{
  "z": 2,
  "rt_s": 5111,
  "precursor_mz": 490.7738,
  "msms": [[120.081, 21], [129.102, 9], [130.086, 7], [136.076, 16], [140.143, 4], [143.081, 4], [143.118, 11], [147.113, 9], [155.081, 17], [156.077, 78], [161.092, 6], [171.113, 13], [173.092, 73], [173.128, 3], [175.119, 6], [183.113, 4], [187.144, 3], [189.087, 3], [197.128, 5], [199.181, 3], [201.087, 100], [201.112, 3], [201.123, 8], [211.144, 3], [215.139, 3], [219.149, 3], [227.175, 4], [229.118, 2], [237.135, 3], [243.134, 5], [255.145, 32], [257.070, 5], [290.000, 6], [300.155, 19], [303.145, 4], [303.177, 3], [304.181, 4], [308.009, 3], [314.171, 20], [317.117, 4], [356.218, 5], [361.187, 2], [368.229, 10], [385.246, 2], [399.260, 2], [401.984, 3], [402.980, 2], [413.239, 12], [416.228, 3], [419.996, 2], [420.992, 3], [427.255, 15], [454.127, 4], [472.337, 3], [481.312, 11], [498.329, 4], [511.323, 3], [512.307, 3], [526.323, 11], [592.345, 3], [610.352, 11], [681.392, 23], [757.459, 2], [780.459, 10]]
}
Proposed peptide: AEVAELLVH
Probability: 99%
Calculated monoisotopic mass: 979.5338 Da
Intensity explained: 70%
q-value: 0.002
Neutral mass: 979.533 Da
Labelled peaks: 143.12: int VA-CO, 156.08: y1+, 171.11: int VA, 173.09: a2+, 199.18: int LL-CO, 201.09: b2+, 201.12: int EV-CO, 215.14: int EL-CO, 227.18: int LL, 229.12: int EV, 237.14: y2-H2O+, 243.13: int EL, 255.15: y2+, 300.16: b3+, 314.17: int AEL, 356.22: int ELL, 368.23: y3+, 413.24: int VAEL, 427.26: int AELL, 481.31: y4+, 592.35: y5-H2O+, 610.35: y5+, 681.39: y6+, 780.46: y7+

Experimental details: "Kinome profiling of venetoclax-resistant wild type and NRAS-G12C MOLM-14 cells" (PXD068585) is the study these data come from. The sample derives from Homo sapiens. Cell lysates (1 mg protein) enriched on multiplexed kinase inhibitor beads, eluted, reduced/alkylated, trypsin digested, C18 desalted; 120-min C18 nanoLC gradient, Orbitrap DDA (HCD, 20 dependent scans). Conditions of this sample: strain: MOLM-14; material: cells; genotype: NRAS G12C; extract: multiplexed kinase inhibitor bead enrichment. Proteins were subjected to digestion with trypsin. Fragmentation: HCD; instrument: Q Exactive HF.